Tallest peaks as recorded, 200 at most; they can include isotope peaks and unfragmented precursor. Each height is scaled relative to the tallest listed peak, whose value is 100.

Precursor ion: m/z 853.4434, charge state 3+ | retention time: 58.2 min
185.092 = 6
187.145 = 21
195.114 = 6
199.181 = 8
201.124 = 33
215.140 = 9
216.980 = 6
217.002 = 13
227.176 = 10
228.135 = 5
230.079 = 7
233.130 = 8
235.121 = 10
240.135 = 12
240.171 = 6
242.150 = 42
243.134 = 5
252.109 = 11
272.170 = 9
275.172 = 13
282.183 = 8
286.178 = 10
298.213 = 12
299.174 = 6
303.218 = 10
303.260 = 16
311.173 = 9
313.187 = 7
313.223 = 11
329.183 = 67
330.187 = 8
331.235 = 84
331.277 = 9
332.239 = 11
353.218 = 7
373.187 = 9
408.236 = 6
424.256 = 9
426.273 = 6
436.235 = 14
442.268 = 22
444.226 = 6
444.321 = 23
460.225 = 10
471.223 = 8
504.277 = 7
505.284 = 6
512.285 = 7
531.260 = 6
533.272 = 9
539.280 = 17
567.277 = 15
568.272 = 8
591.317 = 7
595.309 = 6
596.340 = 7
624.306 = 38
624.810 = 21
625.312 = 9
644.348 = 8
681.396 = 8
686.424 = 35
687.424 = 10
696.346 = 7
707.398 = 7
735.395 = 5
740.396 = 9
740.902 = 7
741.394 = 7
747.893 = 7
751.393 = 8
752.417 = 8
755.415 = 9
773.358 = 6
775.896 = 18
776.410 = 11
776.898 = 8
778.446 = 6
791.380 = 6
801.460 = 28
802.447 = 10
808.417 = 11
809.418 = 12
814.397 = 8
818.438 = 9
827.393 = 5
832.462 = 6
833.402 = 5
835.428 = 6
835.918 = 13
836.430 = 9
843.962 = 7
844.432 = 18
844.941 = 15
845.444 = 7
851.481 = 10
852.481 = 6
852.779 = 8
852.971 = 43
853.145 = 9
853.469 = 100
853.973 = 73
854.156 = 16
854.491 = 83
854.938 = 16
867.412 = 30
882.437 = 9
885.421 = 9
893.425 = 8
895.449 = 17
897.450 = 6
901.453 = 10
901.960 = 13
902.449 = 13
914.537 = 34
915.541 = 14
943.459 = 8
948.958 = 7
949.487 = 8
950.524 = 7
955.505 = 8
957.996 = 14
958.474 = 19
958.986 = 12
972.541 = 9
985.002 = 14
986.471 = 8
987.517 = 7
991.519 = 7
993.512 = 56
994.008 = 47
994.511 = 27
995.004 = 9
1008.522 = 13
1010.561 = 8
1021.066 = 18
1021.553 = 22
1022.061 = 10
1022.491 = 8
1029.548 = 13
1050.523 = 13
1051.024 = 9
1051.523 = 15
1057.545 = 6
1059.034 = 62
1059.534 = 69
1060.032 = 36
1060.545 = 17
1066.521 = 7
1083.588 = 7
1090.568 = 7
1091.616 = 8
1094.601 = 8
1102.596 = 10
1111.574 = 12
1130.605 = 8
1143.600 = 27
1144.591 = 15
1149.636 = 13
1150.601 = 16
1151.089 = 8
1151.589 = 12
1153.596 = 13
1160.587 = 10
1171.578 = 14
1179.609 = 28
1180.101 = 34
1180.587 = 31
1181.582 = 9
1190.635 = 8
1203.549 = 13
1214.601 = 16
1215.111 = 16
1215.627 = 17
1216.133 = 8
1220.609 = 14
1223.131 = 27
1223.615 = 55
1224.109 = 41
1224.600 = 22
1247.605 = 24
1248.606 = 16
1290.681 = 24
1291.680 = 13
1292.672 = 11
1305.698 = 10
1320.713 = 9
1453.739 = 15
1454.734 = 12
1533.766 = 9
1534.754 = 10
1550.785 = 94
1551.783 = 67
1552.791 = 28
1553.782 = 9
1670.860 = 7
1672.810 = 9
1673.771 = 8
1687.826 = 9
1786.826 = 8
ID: ISGK[Propionyl]MALNHPYFNDLDNQIK[Propionyl]K 80% or ISGK[Propionyl]MALNHPYFNDLDNQIKK[Propionyl] 10%
The doubt is over which residue is modified.
Taxon: Homo sapiens
Observed mass: 2557.308 Da
Assigned peaks for the leading candidate: 201.12 (b2), 228.14 (int(LN)), 230.08 (int(ND)), 235.12 (int(HP)), 240.14 (b3-H2O), 242.15 (int(GK[Propionyl])), 252.11 (int(NH)), 298.21 (int(IK[Propionyl])), 299.17 (int(ALN)), 311.17 (int(SGK[Propionyl]-H2O)), 313.22 (y2-H2O), 329.18 (int(SGK[Propionyl])), 330.19 (int(SGK[Propionyl]) M+1), 331.24 (y2), 332.24 (y2 M+1), 424.26 (b4-H2O), 426.27 (int(QIK[Propionyl])), 436.24 (b8^2+), 442.27 (b4), 444.32 (y3), 460.23 (int(SGK[Propionyl]M)), 471.22 (int(LDNQ)), 644.35 (b6), 686.42 (y5), 687.42 (y5 M+1), 740.40 (b7-NH3), 741.39 (b7-NH3 M+1), 775.90 (y12^2+), 801.46 (y6), 814.40 (b14-NH3^2+), 835.43 (y13-H2O^2+), 835.92 (y13-NH3^2+), 844.43 (y13^2+), 844.94 (y13^2+ M+1), 845.44 (y13^2+ M+2), 901.45 (y14^2+), 901.96 (y14^2+ M+1), 914.54 (y7), 915.54 (y7 M+1), 949.49 (y15-NH3^2+), 958.00 (y15^2+), 985.00 (y16-NH3^2+), 991.52 (b9-NH3), 993.51 (y16^2+), 994.01 (y16^2+ M+1), 994.51 (y16^2+ M+2), 995.00 (y16^2+ M+3), 1008.52 (b9), 1029.55 (y8), 1050.52 (y17-NH3^2+), 1051.02 (y17-NH3^2+ M+1), 1051.52 (y17-NH3^2+ M+2), 1059.03 (y17^2+), 1059.53 (y17^2+ M+1), 1060.03 (y17^2+ M+2), 1143.60 (y9), 1151.09 (y18^2+), 1151.59 (y18^2+ M+1), 1179.61 (y19^2+), 1214.60 (y20-NH3^2+), 1215.11 (y20-NH3^2+ M+1), 1223.13 (y20^2+), 1290.68 (y10), 1291.68 (y10 M+1), 1453.74 (y11), 1454.73 (y11 M+1), 1533.77 (y12-NH3), 1550.79 (y12), 1551.78 (y12 M+1), 1552.79 (y12 M+2), 1553.78 (y12 M+3), 1687.83 (y13)

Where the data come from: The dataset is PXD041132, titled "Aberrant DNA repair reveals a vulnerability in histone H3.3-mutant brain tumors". Source species: Homo sapiens. Conditions of this sample: strain: U2OS; material: cells (histone gel bands from total extract). Digestion of the proteins employed trypsin. MS2 spectra: HCD, acquired on Q Exactive HF.